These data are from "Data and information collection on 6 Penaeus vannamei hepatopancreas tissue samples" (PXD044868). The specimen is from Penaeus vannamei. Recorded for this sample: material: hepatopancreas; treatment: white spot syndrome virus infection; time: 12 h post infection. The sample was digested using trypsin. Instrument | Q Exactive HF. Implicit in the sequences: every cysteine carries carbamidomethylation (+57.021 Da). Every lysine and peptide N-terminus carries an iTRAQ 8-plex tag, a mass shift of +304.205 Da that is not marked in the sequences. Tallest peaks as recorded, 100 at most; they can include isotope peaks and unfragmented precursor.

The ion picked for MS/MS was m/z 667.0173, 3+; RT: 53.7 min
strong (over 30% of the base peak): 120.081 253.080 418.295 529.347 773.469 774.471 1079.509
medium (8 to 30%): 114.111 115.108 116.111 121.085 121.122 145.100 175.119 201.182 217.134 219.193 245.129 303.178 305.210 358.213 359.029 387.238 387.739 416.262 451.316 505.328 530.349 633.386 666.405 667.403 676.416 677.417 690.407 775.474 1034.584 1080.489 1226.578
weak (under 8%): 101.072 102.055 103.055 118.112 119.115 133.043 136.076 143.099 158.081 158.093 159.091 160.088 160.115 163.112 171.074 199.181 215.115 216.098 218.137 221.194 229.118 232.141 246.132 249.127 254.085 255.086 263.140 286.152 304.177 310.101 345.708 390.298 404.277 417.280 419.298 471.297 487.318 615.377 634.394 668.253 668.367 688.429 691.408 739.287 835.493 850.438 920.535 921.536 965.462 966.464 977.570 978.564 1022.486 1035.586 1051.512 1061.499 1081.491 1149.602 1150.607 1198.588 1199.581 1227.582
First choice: LSQGCDGGFPFLIAGR
How sure: very strong
Mass error: +0.0 ppm
Intensity explained: 67%
Cleavages seen: 15 of 15
Source protein: Dipeptidyl peptidase 1 (C7M84_009096, A0A423T7S3)
Position in protein: 224-239
Neutral mass: 1998.030 Da
Order not fixed by the main ion series: none
Assignments: 101.072: imm(Q); 114.111: reporter ion; 115.108: reporter ion; 116.111: reporter ion; 118.112: reporter ion; 119.115: reporter ion; 121.122: reporter ion; 133.043: imm(C(cam)); 158.093: y1-17; 175.119: y1; 215.115: y2-17; 216.098: int(SQ); 217.134: int(FP-28); 218.137: int(FP-28) iso1; 232.141: y2; 245.129: int(FP); 246.132: int(FP) iso1; 286.152: y3-17; 303.178: y3; 305.210: tag ion; 358.213: int(PFL); 387.238: y7^2+; 387.739: y7^2+ iso1; 390.298: a1; 416.262: y4; 418.295: b1; 419.298: b1 iso1; 471.297: int(PFLI); 487.318: b2-18; 505.328: b2; 529.347: y5; 530.349: y5 iso1; 615.377: b3-18; 633.386: b3; 634.394: b3 iso1; 676.416: y6; 677.417: y6 iso1; 690.407: b4; 691.408: b4 iso1; 773.469: y7; 774.471: y7 iso1; 775.474: y7 iso2; 850.438: b5; 920.535: y8; 921.536: y8 iso1; 965.462: b6; 966.464: b6 iso1; 977.570: y9; 1022.486: b7; 1034.584: y10; 1035.586: y10 iso1; 1051.512: a8; 1061.499: b8-18; 1079.509: b8; 1149.602: y11; 1150.607: y11 iso1; 1198.588: a9; 1199.581: a9 iso1; 1226.578: b9; 1227.582: b9 iso1